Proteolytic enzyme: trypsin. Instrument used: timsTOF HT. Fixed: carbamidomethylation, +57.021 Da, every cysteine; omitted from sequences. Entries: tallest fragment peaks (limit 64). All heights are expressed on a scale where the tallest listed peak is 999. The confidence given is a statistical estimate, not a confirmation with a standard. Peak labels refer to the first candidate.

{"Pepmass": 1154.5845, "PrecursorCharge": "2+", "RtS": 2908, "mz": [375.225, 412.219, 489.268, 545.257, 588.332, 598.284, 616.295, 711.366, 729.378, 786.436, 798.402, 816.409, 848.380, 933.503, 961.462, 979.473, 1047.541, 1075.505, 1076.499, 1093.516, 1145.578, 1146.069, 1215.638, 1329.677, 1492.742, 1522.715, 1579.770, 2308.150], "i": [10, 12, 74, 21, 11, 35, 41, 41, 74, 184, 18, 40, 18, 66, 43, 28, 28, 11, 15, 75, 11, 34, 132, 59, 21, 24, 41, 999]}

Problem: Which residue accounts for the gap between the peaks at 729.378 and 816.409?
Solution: The peaks are 87.031 apart, matching serine (S) with residue mass 87.032.

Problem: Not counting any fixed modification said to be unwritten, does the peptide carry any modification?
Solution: No reportable modification.

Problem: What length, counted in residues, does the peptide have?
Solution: It contains 21 residues.

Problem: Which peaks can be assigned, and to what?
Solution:
mz,ion
375.225,y3
412.219,b4-H2O
489.268,y4
545.257,b5
588.332,y5
598.284,b6-H2O
616.295,b6
711.366,b7-H2O
729.378,b7
786.436,y7
798.402,b8-H2O
816.409,b8
933.503,y8
961.462,b9-H2O
979.473,b9
1047.541,y9
1075.505,b10-H2O
1076.499,b10-NH3
1093.516,b10
1145.578,prec-H2O++
1146.069,prec-NH3++
1215.638,y11
1329.677,y12
1492.742,y13
1522.715,b14
1579.770,y14
2308.150,prec

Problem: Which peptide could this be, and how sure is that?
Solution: SQTIDALSYNPANFPTVNVEK, 99%